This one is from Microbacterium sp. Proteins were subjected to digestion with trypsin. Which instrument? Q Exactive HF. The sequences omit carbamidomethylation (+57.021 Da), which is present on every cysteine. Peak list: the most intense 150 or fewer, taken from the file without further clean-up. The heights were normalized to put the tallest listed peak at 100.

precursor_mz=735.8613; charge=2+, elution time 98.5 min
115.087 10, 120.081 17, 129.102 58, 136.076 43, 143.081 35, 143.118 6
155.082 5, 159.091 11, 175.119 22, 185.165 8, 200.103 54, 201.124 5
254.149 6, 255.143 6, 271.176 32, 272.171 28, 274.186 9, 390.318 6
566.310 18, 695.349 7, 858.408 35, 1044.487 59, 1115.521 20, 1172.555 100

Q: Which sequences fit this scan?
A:
- AAGVGAWYEFFPR	0.99

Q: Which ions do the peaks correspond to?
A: 115.09 is a2 | 120.08 is immonium F | 136.08 is immonium Y | 143.08 is b2 | 159.09 is immonium W | 175.12 is y1 | 200.10 is b3 | 255.14 is y2-NH3 | 272.17 is y2 | 566.31 is y4 | 695.35 is y5 | 858.41 is y6 | 1044.49 is y7 | 1115.52 is y8 | 1172.56 is y9

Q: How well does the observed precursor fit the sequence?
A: Calculation gives m/z 735.8619, hence an error of -0.8 ppm.